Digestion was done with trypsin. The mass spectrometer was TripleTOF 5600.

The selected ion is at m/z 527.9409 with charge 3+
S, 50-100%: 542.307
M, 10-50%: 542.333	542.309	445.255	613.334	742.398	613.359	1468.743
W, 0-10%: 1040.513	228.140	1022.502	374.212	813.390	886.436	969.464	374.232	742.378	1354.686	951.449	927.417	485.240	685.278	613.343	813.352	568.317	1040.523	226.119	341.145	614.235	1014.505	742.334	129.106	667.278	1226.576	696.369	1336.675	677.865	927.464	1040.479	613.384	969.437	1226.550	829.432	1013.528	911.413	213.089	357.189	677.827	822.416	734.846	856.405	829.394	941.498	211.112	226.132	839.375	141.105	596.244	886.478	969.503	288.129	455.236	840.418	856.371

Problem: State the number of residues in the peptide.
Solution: A total of 15 residues.

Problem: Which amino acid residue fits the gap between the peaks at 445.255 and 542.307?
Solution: Here the gap is 97.052, a match for proline (P) with its residue mass of 97.053.

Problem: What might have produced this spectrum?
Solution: INKPDQGSEAPAAQR (secure, 99%)

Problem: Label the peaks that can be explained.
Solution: y3+ = 374.212 | y4+ = 445.255 | y5+ = 542.307 | y6+ = 613.343 | y7+ = 742.378 | y8+ = 829.432 | y9+ = 886.436 | y10+ = 1014.505 | y12+ = 1226.576 | y13+ = 1354.686 | y13++ = 677.827 | y14+ = 1468.743 | y14++ = 734.846 | b2+ = 228.140 | b5+ = 568.317 | b6+ = 696.369 | b8+ = 840.418 | b9+ = 969.464 | b9++ = 485.240 | b10+ = 1040.513 | y3-NH3+ = 357.189 | y13-H2O+ = 1336.675 | b2-NH3+ = 211.112 | b8-H2O+ = 822.416 | b9-H2O+ = 951.449 | b10-H2O+ = 1022.502 | internal PD = 213.089 | internal PDQ = 341.145 | internal PDQGSE = 614.235

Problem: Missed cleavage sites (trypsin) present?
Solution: The peptide contains none.

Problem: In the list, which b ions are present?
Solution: b2, b5, b6, b8, b9 and b10.